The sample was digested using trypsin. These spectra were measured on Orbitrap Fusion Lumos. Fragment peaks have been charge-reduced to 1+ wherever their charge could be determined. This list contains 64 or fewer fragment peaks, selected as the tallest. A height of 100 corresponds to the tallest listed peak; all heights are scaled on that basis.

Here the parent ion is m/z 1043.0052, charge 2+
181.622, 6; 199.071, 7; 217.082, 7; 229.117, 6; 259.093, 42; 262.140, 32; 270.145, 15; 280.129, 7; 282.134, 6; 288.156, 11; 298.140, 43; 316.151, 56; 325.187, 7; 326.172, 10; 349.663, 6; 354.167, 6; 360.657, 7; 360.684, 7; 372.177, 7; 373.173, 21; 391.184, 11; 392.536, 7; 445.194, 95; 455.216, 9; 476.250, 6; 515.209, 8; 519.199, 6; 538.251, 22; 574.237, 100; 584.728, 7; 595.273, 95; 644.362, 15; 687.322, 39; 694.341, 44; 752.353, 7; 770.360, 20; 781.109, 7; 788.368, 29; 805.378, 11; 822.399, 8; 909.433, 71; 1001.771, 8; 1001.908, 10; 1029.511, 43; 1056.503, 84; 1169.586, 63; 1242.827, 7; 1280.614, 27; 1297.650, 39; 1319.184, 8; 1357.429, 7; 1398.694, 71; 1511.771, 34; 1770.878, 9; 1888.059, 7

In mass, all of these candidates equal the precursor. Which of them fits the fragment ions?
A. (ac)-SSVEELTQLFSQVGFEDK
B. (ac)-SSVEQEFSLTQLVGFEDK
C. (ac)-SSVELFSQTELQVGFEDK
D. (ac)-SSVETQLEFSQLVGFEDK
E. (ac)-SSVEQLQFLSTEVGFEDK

The peptide is (ac)-SSVEELTQLFSQVGFEDK (A). For the b and y ions, the match counts are 19 for A, 8 for B, 9 for C, 9 for D and 8 for E.

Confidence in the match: firm, 99%
Fragment ions:
199.071	b2-H2O
217.082	b2
229.117	int. VE
259.093	int. EE
262.140	y2
288.156	a3
298.140	b3-H2O
316.151	b3
354.167	int. EEL-H2O
372.177	int. EEL
373.173	y3-H2O
391.184	y3
445.194	b4
476.250	int. QLFS
538.251	y4
574.237	b5
595.273	y5
687.322	b6
694.341	y6
770.360	b7-H2O
788.368	b7
805.378	y7-NH3
822.399	y7
909.433	y8
1029.511	b9
1056.503	y9
1169.586	y10
1280.614	y11-NH3
1297.650	y11
1398.694	y12
1511.771	y13